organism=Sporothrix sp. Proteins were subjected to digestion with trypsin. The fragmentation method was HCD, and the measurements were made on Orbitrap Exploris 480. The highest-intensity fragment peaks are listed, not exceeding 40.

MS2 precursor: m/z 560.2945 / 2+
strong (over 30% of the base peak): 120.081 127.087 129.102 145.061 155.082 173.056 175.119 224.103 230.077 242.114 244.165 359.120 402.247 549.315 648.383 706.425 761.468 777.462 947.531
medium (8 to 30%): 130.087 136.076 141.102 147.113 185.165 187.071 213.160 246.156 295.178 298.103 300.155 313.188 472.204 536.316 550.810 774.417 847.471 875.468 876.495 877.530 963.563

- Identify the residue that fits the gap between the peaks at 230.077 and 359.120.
  It works out to 129.043, which fits glutamate (E) (residue mass 129.043).

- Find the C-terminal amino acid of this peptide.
  Arginine, written R.

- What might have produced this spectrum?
  (carb)-EGELVFGVAR
How sure: 0.90
Other candidates: n/a

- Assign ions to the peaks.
  y1: 175.119
y2: 246.156
y4: 402.247
y5: 549.315
y6: 648.383
y7: 761.468
y9: 947.531
b1: 173.056
b2: 230.077
b3: 359.120
b4: 472.204
a1: 145.061
LV-CO internal: 185.165
GE internal: 187.071
LV internal: 213.160
GEL internal: 300.155
imm F: 120.081

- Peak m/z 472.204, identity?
  The signal at m/z 472.204 corresponds to b4, namely the first 4 residues (EGEL), charge 1+.

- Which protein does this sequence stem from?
  Ribosomal 40S subunit protein S14B (RPS14B, A0ABP0B6M0, Sporothrix eucalyptigena), residues 22 to 31; number of other genes with the same peptide: 1.

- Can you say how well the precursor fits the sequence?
  Using the theoretical m/z of 560.2933, one obtains an error of +2.2 ppm.